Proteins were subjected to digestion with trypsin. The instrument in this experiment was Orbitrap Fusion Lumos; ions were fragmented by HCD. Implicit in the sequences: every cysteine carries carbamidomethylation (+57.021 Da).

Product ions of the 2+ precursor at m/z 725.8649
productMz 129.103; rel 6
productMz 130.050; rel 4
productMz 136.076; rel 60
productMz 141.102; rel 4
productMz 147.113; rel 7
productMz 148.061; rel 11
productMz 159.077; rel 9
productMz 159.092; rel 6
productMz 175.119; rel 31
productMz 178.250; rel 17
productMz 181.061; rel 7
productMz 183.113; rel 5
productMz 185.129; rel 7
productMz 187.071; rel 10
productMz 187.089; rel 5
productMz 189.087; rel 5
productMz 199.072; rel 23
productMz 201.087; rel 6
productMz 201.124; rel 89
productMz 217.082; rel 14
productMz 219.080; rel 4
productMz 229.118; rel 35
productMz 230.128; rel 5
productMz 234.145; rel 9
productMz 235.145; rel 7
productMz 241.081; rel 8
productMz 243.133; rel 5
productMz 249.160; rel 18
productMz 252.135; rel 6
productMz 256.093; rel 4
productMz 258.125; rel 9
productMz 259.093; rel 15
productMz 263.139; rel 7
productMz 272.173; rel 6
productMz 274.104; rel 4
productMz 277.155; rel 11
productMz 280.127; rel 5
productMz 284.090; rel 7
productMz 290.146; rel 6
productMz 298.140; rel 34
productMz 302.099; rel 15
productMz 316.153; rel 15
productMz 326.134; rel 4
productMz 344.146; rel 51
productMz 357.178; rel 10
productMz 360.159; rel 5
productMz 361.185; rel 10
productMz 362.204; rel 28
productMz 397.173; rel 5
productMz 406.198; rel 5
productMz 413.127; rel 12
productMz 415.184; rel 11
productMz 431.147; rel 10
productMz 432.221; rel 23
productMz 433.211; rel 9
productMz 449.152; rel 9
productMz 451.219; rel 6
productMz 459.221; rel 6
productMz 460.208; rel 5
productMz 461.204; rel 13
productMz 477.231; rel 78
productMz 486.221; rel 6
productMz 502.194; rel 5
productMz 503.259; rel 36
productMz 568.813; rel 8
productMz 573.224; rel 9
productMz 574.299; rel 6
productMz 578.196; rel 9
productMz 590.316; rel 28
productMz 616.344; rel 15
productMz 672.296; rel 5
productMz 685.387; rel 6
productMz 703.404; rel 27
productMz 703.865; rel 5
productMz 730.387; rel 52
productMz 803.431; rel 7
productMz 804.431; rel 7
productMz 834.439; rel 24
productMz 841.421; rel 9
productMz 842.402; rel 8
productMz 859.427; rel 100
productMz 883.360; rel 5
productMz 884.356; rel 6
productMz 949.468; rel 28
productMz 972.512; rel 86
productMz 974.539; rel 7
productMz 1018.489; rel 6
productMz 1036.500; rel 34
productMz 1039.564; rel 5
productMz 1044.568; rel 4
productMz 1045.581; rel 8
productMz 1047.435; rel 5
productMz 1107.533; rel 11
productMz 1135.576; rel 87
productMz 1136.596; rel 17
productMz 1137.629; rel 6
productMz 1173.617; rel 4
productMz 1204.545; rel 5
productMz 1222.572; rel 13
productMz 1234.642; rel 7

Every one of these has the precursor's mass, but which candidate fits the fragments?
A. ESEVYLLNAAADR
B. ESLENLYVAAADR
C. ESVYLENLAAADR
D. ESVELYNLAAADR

Candidate C: ESVYLENLAAADR.

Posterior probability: 0.99
Identified fragments:
- imm Y, 136.08
- internal AD-CO, 159.08
- y1, 175.12
- internal LA, 185.13
- internal AD, 187.07
- a2, 189.09
- b2-H2O, 199.07
- b2, 217.08
- internal VY-CO, 235.15
- internal LE, 243.13
- internal YL-CO, 249.16
- internal VY, 263.14
- internal YL, 277.16
- y2, 290.15
- b3-H2O, 298.14
- b3, 316.15
- internal LEN, 357.18
- y3, 361.19
- internal YLE, 406.20
- y4, 432.22
- b4-H2O, 461.20
- y5, 503.26
- y6, 616.34
- y7, 730.39
- y8-H2O, 841.42
- y8-NH3, 842.40
- y8, 859.43
- y9, 972.51
- y10, 1135.58
- y11, 1234.64
Likely also present: DLDASDMLIDGASK [z=2] - y1 147.11, b2 229.12, y2 234.15, b3 344.15, y4 362.20, b4 415.18, y5 477.23, y6 590.32, y7 703.40, y8 834.44, y9 949.47, y10 1036.50, y11 1107.53, y12 1222.57